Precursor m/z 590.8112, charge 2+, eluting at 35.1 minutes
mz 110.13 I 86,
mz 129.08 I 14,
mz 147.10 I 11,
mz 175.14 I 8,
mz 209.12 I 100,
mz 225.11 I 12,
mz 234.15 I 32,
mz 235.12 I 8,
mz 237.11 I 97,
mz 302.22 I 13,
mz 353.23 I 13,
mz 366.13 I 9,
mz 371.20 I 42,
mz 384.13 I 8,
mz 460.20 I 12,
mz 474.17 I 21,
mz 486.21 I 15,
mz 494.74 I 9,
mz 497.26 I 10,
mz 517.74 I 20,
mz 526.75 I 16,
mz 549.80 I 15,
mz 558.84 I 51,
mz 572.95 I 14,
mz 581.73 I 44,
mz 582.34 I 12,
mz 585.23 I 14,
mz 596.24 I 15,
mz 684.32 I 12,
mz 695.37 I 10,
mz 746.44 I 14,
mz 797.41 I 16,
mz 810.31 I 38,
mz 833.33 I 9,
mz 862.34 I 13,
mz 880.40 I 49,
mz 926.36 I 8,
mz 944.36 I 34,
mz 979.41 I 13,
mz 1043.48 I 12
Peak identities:
* 129.08 = y1-H2O
* 147.10 = y1
* 209.12 = a2
* 234.15 = y2
* 237.11 = b2
* 353.23 = y3-H2O
* 366.13 = b3-H2O
* 371.20 = y3
* 384.13 = b3
* 474.17 = b8 2+
* 486.21 = y4
* 497.26 = b4
* 517.74 = b9 2+
* 581.73 = precursor-H2O 2+
* 585.23 = y5
* 596.24 = b5
* 684.32 = y6
* 695.37 = b6
* 797.41 = y7
* 810.31 = b7
* 926.36 = y8-H2O
* 944.36 = y8
* 1043.48 = y9
ID: HVM(ox)LVVDHSK
Posterior probability: 0.99
Mods: oxidation on M3 | Monoisotopic mass: 1179.6070 Da | Share of listed intensity explained: 63% | Precursor neutral mass: 1179.608 Da | Order not shown by the fragments: none

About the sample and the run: Sample organism: Salmonella phage SPN3US. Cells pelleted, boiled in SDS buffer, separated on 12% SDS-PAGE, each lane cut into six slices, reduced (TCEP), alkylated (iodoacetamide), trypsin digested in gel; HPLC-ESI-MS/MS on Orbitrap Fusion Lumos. Proteins were proteolysed with trypsin. The mass spectrometer was Orbitrap Fusion Lumos. Fragment tolerance: 0.5 m/z.